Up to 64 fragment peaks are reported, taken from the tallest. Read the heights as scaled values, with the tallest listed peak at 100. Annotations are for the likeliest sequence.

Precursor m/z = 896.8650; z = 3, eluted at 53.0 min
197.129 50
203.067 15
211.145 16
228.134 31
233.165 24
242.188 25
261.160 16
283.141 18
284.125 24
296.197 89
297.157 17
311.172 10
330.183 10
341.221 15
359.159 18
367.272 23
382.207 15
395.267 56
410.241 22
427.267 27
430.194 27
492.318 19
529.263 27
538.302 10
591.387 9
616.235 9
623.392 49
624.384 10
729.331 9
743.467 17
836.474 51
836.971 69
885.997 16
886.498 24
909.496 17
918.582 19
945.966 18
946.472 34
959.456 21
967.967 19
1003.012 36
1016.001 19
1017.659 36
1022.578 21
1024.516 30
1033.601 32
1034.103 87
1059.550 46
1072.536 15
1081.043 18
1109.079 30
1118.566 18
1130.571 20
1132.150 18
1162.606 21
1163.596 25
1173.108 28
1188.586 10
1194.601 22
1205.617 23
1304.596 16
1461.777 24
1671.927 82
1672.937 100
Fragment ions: y7+ 743.467, y14+ 1461.777, y16+ 1671.927, y16++ 836.474, y17++ 885.997, y20++ 1033.601, b2+ 242.188, b4+ 427.267, b6+ 623.392, b9+ 918.582, b10+ 1017.659, b18++ 909.496, b3-NH3+ 296.197, b4-NH3+ 410.241, internal-ANP 283.141, internal-NPV 311.172, internal-ANPV 382.207, internal-VPVV 395.267, internal-PVPVV 492.318, internal-PVPVVV 591.387, y16++ isotope 836.971, y17++ isotope 886.498, y16+ isotope 1672.937
Ranked matches: {"LKANPVPVVVPIGAEEGFKGVVDLIK": "90%"}
Explained intensity: 47% | Backbone bonds with an ion: 8 of 25 | Precursor neutral mass: 2687.573 Da | Residues the ladder does not order: L1-K2, A3-N4, P5-V6, P7-V9, P11-I12, G13-F18, G20-K26

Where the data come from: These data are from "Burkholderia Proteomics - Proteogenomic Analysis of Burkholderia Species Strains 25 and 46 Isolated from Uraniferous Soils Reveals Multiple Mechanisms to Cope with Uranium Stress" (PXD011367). Source species: Burkholderia sp. H5.7(2011). Cell pellets lysed in SDS buffer with freeze-thaw and bead beating; SDS-PAGE lanes cut into four sections, in-gel trypsin digestion; nanoLC C18 60 min gradient, Q Exactive HF data-dependent MS/MS; three technical replicates. Recorded for this sample: strain: SRS-46; genome: SAMN08567954; material: cells; treatment: untreated (no uranium); dose: 0 µM uranium; time: 1 day; medium: 4 M medium with 0.04% yeast extract. Proteins were subjected to digestion with trypsin.